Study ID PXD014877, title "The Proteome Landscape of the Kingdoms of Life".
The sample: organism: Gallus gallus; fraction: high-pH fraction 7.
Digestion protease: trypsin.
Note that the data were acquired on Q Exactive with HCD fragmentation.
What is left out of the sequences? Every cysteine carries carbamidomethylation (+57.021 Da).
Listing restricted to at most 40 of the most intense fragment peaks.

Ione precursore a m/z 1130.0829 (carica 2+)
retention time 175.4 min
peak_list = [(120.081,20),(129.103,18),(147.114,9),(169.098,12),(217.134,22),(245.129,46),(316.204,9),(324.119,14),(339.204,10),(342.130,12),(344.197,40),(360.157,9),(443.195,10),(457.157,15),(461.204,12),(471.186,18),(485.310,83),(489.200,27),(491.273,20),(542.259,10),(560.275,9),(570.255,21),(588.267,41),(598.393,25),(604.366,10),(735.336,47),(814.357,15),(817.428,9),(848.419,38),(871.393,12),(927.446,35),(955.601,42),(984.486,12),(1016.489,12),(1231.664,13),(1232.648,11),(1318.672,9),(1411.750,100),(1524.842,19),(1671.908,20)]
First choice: EDPFVFLPEDDPLFLPIQK
Estimated confidence: high
Alternatives: none
Modifications: none; Calculated mass: 2258.1511 Da; Error: +0.1 ppm; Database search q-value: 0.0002; Protein: RNA cytosine-C(5)-methyltransferase NSUN2 (NSUN2, Q5ZLV4); Organism: Gallus gallus; Precursor neutral mass: 2258.151 Da; Order taken from the database: E1-P3, P8-D11, P12-F14, P16-Q18
Ion assignments: immonium F (120.081), y1-18 (129.103), y1 (147.114), int PF-28 (217.134), int PF (245.129), b3-18 (324.119), int PIQ (339.204), b3 (342.130), int PFV (344.197), int DPF (360.157), int PEDD (457.157), a4 (461.204), b4-18 (471.186), y4 (485.310), b4 (489.200), a5 (560.275), b5-18 (570.255), b5 (588.267), y5 (598.393), b6 (735.336), b7 (848.419), y8 (955.601), y12 (1411.750), y13 (1524.842), y14 (1671.908)